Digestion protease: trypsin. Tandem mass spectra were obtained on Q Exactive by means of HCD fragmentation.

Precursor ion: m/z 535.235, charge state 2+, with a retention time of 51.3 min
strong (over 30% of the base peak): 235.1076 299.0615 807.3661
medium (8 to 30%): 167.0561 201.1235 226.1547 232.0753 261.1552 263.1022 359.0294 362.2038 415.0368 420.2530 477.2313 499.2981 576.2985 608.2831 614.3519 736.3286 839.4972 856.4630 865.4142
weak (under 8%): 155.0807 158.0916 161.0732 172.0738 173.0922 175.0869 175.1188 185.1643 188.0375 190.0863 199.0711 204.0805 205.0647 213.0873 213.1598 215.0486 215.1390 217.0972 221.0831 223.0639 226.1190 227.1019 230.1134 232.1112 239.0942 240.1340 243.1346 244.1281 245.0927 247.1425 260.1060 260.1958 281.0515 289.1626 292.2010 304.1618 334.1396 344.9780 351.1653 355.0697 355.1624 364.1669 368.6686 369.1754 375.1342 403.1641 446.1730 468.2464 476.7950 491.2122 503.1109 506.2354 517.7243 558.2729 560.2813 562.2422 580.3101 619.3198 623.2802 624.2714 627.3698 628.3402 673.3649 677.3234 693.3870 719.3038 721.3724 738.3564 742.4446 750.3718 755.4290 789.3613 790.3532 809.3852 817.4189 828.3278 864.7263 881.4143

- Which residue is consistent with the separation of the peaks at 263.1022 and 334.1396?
  The distance between the peaks is 71.0374, which fits the residue mass of alanine (A), 71.0371.

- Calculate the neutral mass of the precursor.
  (m/z − 1.00728) × 2 = 1068.455 Da.

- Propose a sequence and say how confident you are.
  DFAC(cam)VDTNK - confident

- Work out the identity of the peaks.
  y4-H2O++ at 230.11, a2 at 235.11, y2-NH3 at 244.13, b2-H2O at 245.09, y2 at 261.16, b2 at 263.10, b3 at 334.14, y3 at 362.20, y6++ at 368.67, C(cam)VD internal at 375.13, AC(cam)VD internal at 446.17, y4 at 477.23, y5 at 576.30, y6-NH3 at 719.30, y6 at 736.33, y7-H2O at 789.36, y7 at 807.37

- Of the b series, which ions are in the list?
  b2 and b3.

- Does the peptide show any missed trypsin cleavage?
  None.

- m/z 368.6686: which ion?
  m/z 368.6686, ion y6++, the last 6 residues (CVDTNK), charge 2+.